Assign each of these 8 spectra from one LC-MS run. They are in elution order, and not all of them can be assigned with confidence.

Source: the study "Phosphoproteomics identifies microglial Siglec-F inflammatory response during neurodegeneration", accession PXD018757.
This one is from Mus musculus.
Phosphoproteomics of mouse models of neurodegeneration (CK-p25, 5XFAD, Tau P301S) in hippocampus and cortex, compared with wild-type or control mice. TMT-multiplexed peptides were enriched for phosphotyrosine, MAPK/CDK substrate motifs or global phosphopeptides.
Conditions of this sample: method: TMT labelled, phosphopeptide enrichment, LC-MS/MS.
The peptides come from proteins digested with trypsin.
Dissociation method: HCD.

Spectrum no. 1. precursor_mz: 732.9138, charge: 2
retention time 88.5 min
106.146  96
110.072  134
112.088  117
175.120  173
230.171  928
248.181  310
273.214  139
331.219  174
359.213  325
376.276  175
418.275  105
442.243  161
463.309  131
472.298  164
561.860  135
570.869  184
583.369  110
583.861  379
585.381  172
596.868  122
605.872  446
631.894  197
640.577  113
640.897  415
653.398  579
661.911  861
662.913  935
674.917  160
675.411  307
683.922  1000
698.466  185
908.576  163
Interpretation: [TMT6plex]-ELLLARPTS[Phospho]R [85%]; [TMT6plex]-ELLLARPT[Phospho]SR [15%]
These differ only in where the modification sits.
Modified residues: a TMT 6/10/11-plex tag on the N-terminus and phosphorylation on S9
Monoisotopic mass: 1463.8064 Da
Mass error: +4.5 ppm
Measured neutral mass: 1463.813 Da
Ion assignments under the best match:
106.146  96 <unknown>
110.072  134 <unknown>
112.088  117 <imm(R-NH3)>
175.120  173 <y_1+>
230.171  928 <intact tag>
248.181  310 <unknown>
273.214  139 <unknown>
331.219  174 <a_1+>
359.213  325 <b_1+>
376.276  175 <unknown>
418.275  105 <unknown>
442.243  161 <y_4-H3PO4+>
463.309  131 <b_6++>
472.298  164 <b_2+>
561.860  135 <unknown>
570.869  184 <unknown>
583.369  110 <unknown>
583.861  379 <unknown>
585.381  172 <b_3+>
596.868  122 <b_9-H3PO4++>
605.872  446 <unknown>
631.894  197 <unknown>
640.577  113 <unknown>
640.897  415 <unknown>
653.398  579 <unknown>
661.911  861 <unknown>
662.913  935 <unknown>
674.917  160 <unknown>
675.411  307 <unknown>
683.922  1000 <prec-H3PO4++>
698.466  185 <b_4+>
908.576  163 <b_6-NH3+>

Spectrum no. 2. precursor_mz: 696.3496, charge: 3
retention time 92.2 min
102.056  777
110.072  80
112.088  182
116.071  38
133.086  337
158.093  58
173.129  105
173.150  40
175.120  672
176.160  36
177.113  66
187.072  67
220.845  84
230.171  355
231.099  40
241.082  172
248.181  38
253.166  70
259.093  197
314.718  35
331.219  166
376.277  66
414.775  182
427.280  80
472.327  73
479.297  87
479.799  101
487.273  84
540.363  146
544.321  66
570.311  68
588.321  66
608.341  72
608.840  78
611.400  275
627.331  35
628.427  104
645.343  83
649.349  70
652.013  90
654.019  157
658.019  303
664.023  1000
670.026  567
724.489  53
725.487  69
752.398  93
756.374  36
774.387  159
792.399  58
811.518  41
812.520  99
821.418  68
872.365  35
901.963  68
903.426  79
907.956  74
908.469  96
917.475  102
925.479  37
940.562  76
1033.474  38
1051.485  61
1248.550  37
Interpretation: [TMT6plex]-T[Phospho]SSTGEEEESLAILRR [45%]; [TMT6plex]-TS[Phospho]STGEEEESLAILRR [25%]; [TMT6plex]-TSS[Phospho]TGEEEESLAILRR [20%]; [TMT6plex]-TSST[Phospho]GEEEESLAILRR [10%]
These differ only in where the modification sits.
Measured neutral mass: 2086.027 Da
Ion assignments under the best match:
102.056  777 <imm(E)>
110.072  80 <unknown>
112.088  182 <imm(R-NH3)>
116.071  38 <unknown>
133.086  337 <unknown>
158.093  58 <y_1-NH3+>
173.129  105 <unknown>
173.150  40 <unknown>
175.120  672 <y_1+>
176.160  36 <unknown>
177.113  66 <unknown>
187.072  67 <unknown>
220.845  84 <unknown>
230.171  355 <intact tag>
231.099  40 <unknown>
241.082  172 <unknown>
248.181  38 <unknown>
253.166  70 <unknown>
259.093  197 <unknown>
314.718  35 <y_5++>
331.219  166 <y_2+>
376.277  66 <unknown>
414.775  182 <y_7++>
427.280  80 <y_3-NH3+>
472.327  73 <unknown>
479.297  87 <y_8++>
479.799  101 <y_8++ iso1>
487.273  84 <b_3-H3PO4+>
540.363  146 <y_4-NH3+>
544.321  66 <unknown>
570.311  68 <unknown>
588.321  66 <b_4-H3PO4+>
608.341  72 <y_10++>
608.840  78 <y_10++ iso1>
611.400  275 <y_5-NH3+>
627.331  35 <unknown>
628.427  104 <y_5+>
645.343  83 <b_5-H3PO4+>
649.349  70 <unknown>
652.013  90 <unknown>
654.019  157 <unknown>
658.019  303 <unknown>
664.023  1000 <unknown>
670.026  567 <unknown>
724.489  53 <y_6-NH3+>
725.487  69 <unknown>
752.398  93 <unknown>
756.374  36 <unknown>
774.387  159 <b_6-H3PO4+>
792.399  58 <unknown>
811.518  41 <y_7-NH3+>
812.520  99 <unknown>
821.418  68 <unknown>
872.365  35 <b_6+>
901.963  68 <unknown>
903.426  79 <b_7-H3PO4+>
907.956  74 <unknown>
908.469  96 <unknown>
917.475  102 <unknown>
925.479  37 <unknown>
940.562  76 <y_8-NH3+>
1033.474  38 <unknown>
1051.485  61 <unknown>
1248.550  37 <b_10-H3PO4+>

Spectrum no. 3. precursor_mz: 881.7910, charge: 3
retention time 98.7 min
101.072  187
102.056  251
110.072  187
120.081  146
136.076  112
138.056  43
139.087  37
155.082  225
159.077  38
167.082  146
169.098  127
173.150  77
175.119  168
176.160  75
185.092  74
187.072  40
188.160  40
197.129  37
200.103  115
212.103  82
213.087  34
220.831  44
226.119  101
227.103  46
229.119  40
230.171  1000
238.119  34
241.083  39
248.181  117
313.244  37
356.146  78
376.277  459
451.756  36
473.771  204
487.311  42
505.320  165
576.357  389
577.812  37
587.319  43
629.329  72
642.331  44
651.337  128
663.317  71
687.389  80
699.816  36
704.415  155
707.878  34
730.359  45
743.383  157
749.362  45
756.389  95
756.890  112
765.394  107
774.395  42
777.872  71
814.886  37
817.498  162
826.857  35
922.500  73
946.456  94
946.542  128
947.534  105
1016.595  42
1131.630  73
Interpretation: [TMT6plex]-VRQYTS[Phospho]PEEIDAQLQAEK[TMT6plex] [90%]; [TMT6plex]-VRQYT[Phospho]SPEEIDAQLQAEK[TMT6plex] [10%]
These differ only in where the modification sits.
Modified residues: a TMT 6/10/11-plex tag on the N-terminus, phosphorylation on S6 and a TMT 6/10/11-plex tag on K18
Monoisotopic mass: 2642.3359 Da
Mass error: +5.8 ppm
Measured neutral mass: 2642.351 Da
Ion assignments under the best match:
101.072  187 <imm(Q)>
102.056  251 <imm(E)>
110.072  187 <unknown>
120.081  146 <unknown>
136.076  112 <imm(Y)>
138.056  43 <unknown>
139.087  37 <unknown>
155.082  225 <unknown>
159.077  38 <unknown>
167.082  146 <unknown>
169.098  127 <unknown>
173.150  77 <unknown>
175.119  168 <unknown>
176.160  75 <unknown>
185.092  74 <unknown>
187.072  40 <unknown>
188.160  40 <unknown>
197.129  37 <unknown>
200.103  115 <unknown>
212.103  82 <unknown>
213.087  34 <unknown>
220.831  44 <unknown>
226.119  101 <unknown>
227.103  46 <unknown>
229.119  40 <unknown>
230.171  1000 <intact tag>
238.119  34 <unknown>
241.083  39 <unknown>
248.181  117 <unknown>
313.244  37 <unknown>
356.146  78 <int. PEE>
376.277  459 <y_1+>
451.756  36 <unknown>
473.771  204 <b_6-H3PO4++>
487.311  42 <y_2-H2O+>
505.320  165 <y_2+>
576.357  389 <y_3+>
577.812  37 <unknown>
587.319  43 <unknown>
629.329  72 <unknown>
642.331  44 <unknown>
651.337  128 <b_9-H3PO4++>
663.317  71 <unknown>
687.389  80 <unknown>
699.816  36 <unknown>
704.415  155 <y_4+>
707.878  34 <b_10-H3PO4++>
730.359  45 <unknown>
743.383  157 <y_11-NH3++>
749.362  45 <unknown>
756.389  95 <unknown>
756.890  112 <unknown>
765.394  107 <b_11-H3PO4++>
774.395  42 <unknown>
777.872  71 <unknown>
814.886  37 <unknown>
817.498  162 <y_5+>
826.857  35 <unknown>
922.500  73 <unknown>
946.456  94 <unknown>
946.542  128 <b_6-H3PO4+>
947.534  105 <unknown>
1016.595  42 <y_7+>
1131.630  73 <y_8+>

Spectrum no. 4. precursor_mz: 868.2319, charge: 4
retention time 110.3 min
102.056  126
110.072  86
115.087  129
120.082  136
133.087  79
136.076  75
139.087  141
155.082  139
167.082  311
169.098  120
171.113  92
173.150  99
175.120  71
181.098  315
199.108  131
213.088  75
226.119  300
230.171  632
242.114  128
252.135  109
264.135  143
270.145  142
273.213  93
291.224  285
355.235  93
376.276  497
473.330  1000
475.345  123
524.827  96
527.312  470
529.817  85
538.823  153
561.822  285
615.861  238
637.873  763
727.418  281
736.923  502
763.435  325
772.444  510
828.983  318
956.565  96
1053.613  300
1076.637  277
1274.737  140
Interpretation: [TMT6plex]-K[TMT6plex]ADTTTPTPTAILAPGSPAS[Phospho]PPGSLEPK[TMT6plex] [65%]; [TMT6plex]-K[TMT6plex]ADTTTPTPTAILAPGS[Phospho]PASPPGSLEPK[TMT6plex] [25%]
These differ only in where the modification sits.
Measured neutral mass: 3468.898 Da
Ion assignments under the best match:
102.056  126 <imm(E)>
110.072  86 <unknown>
115.087  129 <unknown>
120.082  136 <unknown>
133.087  79 <unknown>
136.076  75 <unknown>
139.087  141 <unknown>
155.082  139 <int. PG>
167.082  311 <unknown>
169.098  120 <int. AP>
171.113  92 <int. TP-CO>
173.150  99 <unknown>
175.120  71 <unknown>
181.098  315 <int. TP-H2O>
199.108  131 <int. TP>
213.088  75 <unknown>
226.119  300 <int. APG>
230.171  632 <intact tag>
242.114  128 <int. PGS>
252.135  109 <int. PPG>
264.135  143 <unknown>
270.145  142 <int. PTA>
273.213  93 <unknown>
291.224  285 <unknown>
355.235  93 <unknown>
376.276  497 <y_1+>
473.330  1000 <y_2+>
475.345  123 <unknown>
524.827  96 <unknown>
527.312  470 <y_8++>
529.817  85 <b_6-H2O++>
538.823  153 <b_6++>
561.822  285 <y_9-H3PO4++>
615.861  238 <unknown>
637.873  763 <b_8++>
727.418  281 <unknown>
736.923  502 <b_10++>
763.435  325 <b_11-H2O++>
772.444  510 <b_11++>
828.983  318 <b_12++>
956.565  96 <y_7+>
1053.613  300 <y_8+>
1076.637  277 <b_6+>
1274.737  140 <b_8+>

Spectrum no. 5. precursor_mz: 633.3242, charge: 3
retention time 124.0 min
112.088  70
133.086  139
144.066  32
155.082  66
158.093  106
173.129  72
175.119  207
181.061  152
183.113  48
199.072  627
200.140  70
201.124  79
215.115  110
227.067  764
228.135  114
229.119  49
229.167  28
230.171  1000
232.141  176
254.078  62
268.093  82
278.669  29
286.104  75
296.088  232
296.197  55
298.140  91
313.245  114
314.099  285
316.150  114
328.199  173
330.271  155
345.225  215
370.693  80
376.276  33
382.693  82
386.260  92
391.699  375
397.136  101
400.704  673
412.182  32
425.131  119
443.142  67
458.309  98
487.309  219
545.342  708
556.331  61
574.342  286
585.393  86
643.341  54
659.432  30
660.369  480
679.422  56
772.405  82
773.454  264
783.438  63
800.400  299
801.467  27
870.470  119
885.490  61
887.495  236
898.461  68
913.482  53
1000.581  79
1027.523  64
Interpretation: [Acetyl]-S[Phospho]DSEK[TMT6plex]LNLDSIIGR [75%]; [Acetyl]-SDS[Phospho]EK[TMT6plex]LNLDSIIGR [20%]
These differ only in where the modification sits.
Measured neutral mass: 1896.951 Da
Ion assignments under the best match:
112.088  70 <imm(R-NH3)>
133.086  139 <unknown>
144.066  32 <unknown>
155.082  66 <unknown>
158.093  106 <y_1-NH3+>
173.129  72 <int. SI-CO>
175.119  207 <y_1+>
181.061  152 <unknown>
183.113  48 <int. SI-H2O>
199.072  627 <unknown>
200.140  70 <int. LN-CO>
201.124  79 <int. SI>
215.115  110 <y_2-NH3+>
227.067  764 <b_2-H3PO4+>
228.135  114 <int. LN>
229.119  49 <int. LD>
229.167  28 <unknown>
230.171  1000 <intact tag>
232.141  176 <y_2+>
254.078  62 <unknown>
268.093  82 <unknown>
278.669  29 <unknown>
286.104  75 <unknown>
296.088  232 <unknown>
296.197  55 <unknown>
298.140  91 <int. LDS-H2O>
313.245  114 <unknown>
314.099  285 <b_3-H3PO4+>
316.150  114 <int. LDS>
328.199  173 <y_3-NH3+>
330.271  155 <unknown>
345.225  215 <y_3+>
370.693  80 <unknown>
376.276  33 <unknown>
382.693  82 <unknown>
386.260  92 <unknown>
391.699  375 <unknown>
397.136  101 <unknown>
400.704  673 <b_5-H3PO4++>
412.182  32 <unknown>
425.131  119 <unknown>
443.142  67 <b_4-H3PO4+>
458.309  98 <y_4+>
487.309  219 <int. EK[TMT6plex]>
545.342  708 <y_5+>
556.331  61 <int. SEK[TMT6plex]-H2O>
574.342  286 <int. SEK[TMT6plex]>
585.393  86 <int. K[TMT6plex]LN>
643.341  54 <y_6-NH3+>
659.432  30 <unknown>
660.369  480 <y_6+>
679.422  56 <y_10++>
772.405  82 <unknown>
773.454  264 <y_7+>
783.438  63 <unknown>
800.400  299 <b_5-H3PO4+>
801.467  27 <unknown>
870.470  119 <y_8-NH3+>
885.490  61 <unknown>
887.495  236 <y_8+>
898.461  68 <unknown>
913.482  53 <b_6-H3PO4+>
1000.581  79 <y_9+>
1027.523  64 <b_7-H3PO4+>

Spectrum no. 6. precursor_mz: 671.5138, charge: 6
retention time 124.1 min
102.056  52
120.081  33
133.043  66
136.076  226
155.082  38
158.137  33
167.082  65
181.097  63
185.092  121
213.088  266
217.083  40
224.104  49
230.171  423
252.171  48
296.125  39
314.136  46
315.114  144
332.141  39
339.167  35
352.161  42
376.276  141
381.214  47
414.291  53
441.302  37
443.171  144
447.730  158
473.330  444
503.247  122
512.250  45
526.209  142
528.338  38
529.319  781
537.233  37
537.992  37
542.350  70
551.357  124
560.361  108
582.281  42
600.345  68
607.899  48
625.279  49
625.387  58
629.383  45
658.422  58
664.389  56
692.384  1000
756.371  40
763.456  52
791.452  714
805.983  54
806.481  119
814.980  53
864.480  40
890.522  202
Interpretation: [TMT6plex]-LADYVVPGC[Carbamidomethyl]QTVLS[Phospho]PTASEPDTTLTK[TMT6plex]TS[Phospho]PK[TMT6plex] [25%]; [TMT6plex]-LADYVVPGC[Carbamidomethyl]QTVLS[Phospho]PTASEPDTTLTK[TMT6plex]T[Phospho]SPK[TMT6plex] [15%]; [TMT6plex]-LADYVVPGC[Carbamidomethyl]QTVLS[Phospho]PTASEPDTTLT[Phospho]K[TMT6plex]TSPK[TMT6plex] [15%]; [TMT6plex]-LADYVVPGC[Carbamidomethyl]QTVLSPTAS[Phospho]EPDTTLTK[TMT6plex]TS[Phospho]PK[TMT6plex] [5%]
These differ only in where the modification sits.
Measured neutral mass: 4023.039 Da
Ion assignments under the best match:
102.056  52 <imm(E)>
120.081  33 <unknown>
133.043  66 <imm(C(cam))>
136.076  226 <imm(Y)>
155.082  38 <int. PG>
158.137  33 <unknown>
167.082  65 <unknown>
181.097  63 <unknown>
185.092  121 <int. PD-CO>
213.088  266 <int. PD>
217.083  40 <int. SE>
224.104  49 <unknown>
230.171  423 <intact tag>
252.171  48 <unknown>
296.125  39 <int. SEP-H2O>
314.136  46 <int. SEP>
315.114  144 <int. PGC[Carbamidomethyl]>
332.141  39 <unknown>
339.167  35 <unknown>
352.161  42 <unknown>
376.276  141 <y_1+>
381.214  47 <unknown>
414.291  53 <b_2+>
441.302  37 <unknown>
443.171  144 <int. PGC[Carbamidomethyl]Q>
447.730  158 <unknown>
473.330  444 <y_2+>
503.247  122 <unknown>
512.250  45 <unknown>
526.209  142 <unknown>
528.338  38 <unknown>
529.319  781 <b_3+>
537.233  37 <unknown>
537.992  37 <unknown>
542.350  70 <y_3-H3PO4+>
551.357  124 <y_6-H3PO4++>
560.361  108 <int. TK[TMT6plex]T>
582.281  42 <unknown>
600.345  68 <y_6++>
607.899  48 <y_7-H3PO4++>
625.279  49 <unknown>
625.387  58 <unknown>
629.383  45 <unknown>
658.422  58 <y_8-H3PO4++>
664.389  56 <a_4+>
692.384  1000 <b_4+>
756.371  40 <unknown>
763.456  52 <a_5+>
791.452  714 <b_5+>
805.983  54 <unknown>
806.481  119 <unknown>
814.980  53 <y_11-H3PO4++>
864.480  40 <unknown>
890.522  202 <b_6+>

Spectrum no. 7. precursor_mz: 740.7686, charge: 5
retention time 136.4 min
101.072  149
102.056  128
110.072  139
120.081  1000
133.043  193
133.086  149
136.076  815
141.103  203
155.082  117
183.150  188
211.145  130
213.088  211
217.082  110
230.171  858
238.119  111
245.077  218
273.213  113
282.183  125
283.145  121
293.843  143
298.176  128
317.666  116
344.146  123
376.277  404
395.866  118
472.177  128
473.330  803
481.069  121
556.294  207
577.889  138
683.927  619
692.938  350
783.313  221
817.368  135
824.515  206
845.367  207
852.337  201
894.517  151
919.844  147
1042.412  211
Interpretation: [TMT6plex]-AGS[Phospho]EEC[Carbamidomethyl]VFYTDEVASPLAPDLAK[TMT6plex]AS[Phospho]PK[TMT6plex] [90%]
Modified residues: a TMT 6/10/11-plex tag on the N-terminus, phosphorylation on S3, carbamidomethylation on C6, a TMT 6/10/11-plex tag on K23, phosphorylation on S25 and a TMT 6/10/11-plex tag on K27
Monoisotopic mass: 3698.7800 Da
Mass error: +7.2 ppm
Measured neutral mass: 3698.807 Da
Ion assignments:
101.072  149 <unknown>
102.056  128 <imm(E)>
110.072  139 <unknown>
120.081  1000 <imm(F)>
133.043  193 <imm(C(cam))>
133.086  149 <unknown>
136.076  815 <imm(Y)>
141.103  203 <unknown>
155.082  117 <unknown>
183.150  188 <int. PL-CO>
211.145  130 <int. PL>
213.088  211 <int. PD>
217.082  110 <int. TD>
230.171  858 <intact tag>
238.119  111 <unknown>
245.077  218 <int. DE>
273.213  113 <a_1+>
282.183  125 <int. PLA>
283.145  121 <unknown>
293.843  143 <unknown>
298.176  128 <int. SPL>
317.666  116 <unknown>
344.146  123 <int. DEV>
376.277  404 <y_1+>
395.866  118 <unknown>
472.177  128 <unknown>
473.330  803 <y_2+>
481.069  121 <unknown>
556.294  207 <b_4-H3PO4+>
577.889  138 <y_7-H3PO4++>
683.927  619 <y_9-H3PO4++>
692.938  350 <unknown>
783.313  221 <b_5+>
817.368  135 <unknown>
824.515  206 <y_12-H3PO4++>
845.367  207 <b_6-H3PO4+>
852.337  201 <unknown>
894.517  151 <unknown>
919.844  147 <unknown>
1042.412  211 <b_7+>

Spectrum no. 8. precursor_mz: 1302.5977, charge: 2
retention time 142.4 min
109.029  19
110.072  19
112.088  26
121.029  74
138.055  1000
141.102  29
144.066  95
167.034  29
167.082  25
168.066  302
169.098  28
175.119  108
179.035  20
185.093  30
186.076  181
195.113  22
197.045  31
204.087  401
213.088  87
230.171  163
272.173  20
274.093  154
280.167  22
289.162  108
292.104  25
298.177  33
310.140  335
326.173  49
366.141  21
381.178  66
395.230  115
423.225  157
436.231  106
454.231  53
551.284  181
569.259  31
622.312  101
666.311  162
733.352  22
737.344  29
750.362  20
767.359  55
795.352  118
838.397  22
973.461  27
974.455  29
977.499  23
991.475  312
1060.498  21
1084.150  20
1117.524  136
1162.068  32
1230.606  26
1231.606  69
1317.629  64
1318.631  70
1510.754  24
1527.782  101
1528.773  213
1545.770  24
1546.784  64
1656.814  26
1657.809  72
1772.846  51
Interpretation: [Acetyl]-AAPPDLQDEPLSLGS[Phospho]PGSQWFGGR [99%]
Modified residues: acetylation on the N-terminus and phosphorylation on S15
Monoisotopic mass: 2603.1693 Da
Mass error: +4.4 ppm
Measured neutral mass: 2603.181 Da
Ion assignments:
109.029  19 <unknown>
110.072  19 <unknown>
112.088  26 <imm(R-NH3)>
121.029  74 <unknown>
138.055  1000 <unknown>
141.102  29 <unknown>
144.066  95 <unknown>
167.034  29 <unknown>
167.082  25 <b_2-H2O+>
168.066  302 <unknown>
169.098  28 <unknown>
175.119  108 <y_1+>
179.035  20 <unknown>
185.093  30 <b_2+>
186.076  181 <unknown>
195.113  22 <unknown>
197.045  31 <unknown>
204.087  401 <unknown>
213.088  87 <unknown>
230.171  163 <unknown>
272.173  20 <unknown>
274.093  154 <unknown>
280.167  22 <int. PLS-H2O>
289.162  108 <y_3+>
292.104  25 <unknown>
298.177  33 <int. PLS>
310.140  335 <int. PPD>
326.173  49 <int. PDL>
366.141  21 <unknown>
381.178  66 <int. APPD>
395.230  115 <unknown>
423.225  157 <int. PPDL>
436.231  106 <y_4+>
454.231  53 <int. PDLQ>
551.284  181 <int. PPDLQ>
569.259  31 <int. PDLQD>
622.312  101 <y_5+>
666.311  162 <int. PPDLQD>
733.352  22 <unknown>
737.344  29 <unknown>
750.362  20 <y_6+>
767.359  55 <unknown>
795.352  118 <unknown>
838.397  22 <unknown>
973.461  27 <y_9-H2O+>
974.455  29 <y_9-NH3+>
977.499  23 <unknown>
991.475  312 <y_9+>
1060.498  21 <y_10-H3PO4+>
1084.150  20 <unknown>
1117.524  136 <y_11-H3PO4+>
1162.068  32 <unknown>
1230.606  26 <y_12-H3PO4+>
1231.606  69 <unknown>
1317.629  64 <y_13-H3PO4+>
1318.631  70 <y_13-H3PO4+ iso1>
1510.754  24 <unknown>
1527.782  101 <y_15-H3PO4+>
1528.773  213 <unknown>
1545.770  24 <unknown>
1546.784  64 <unknown>
1656.814  26 <y_16-H3PO4+>
1657.809  72 <unknown>
1772.846  51 <unknown>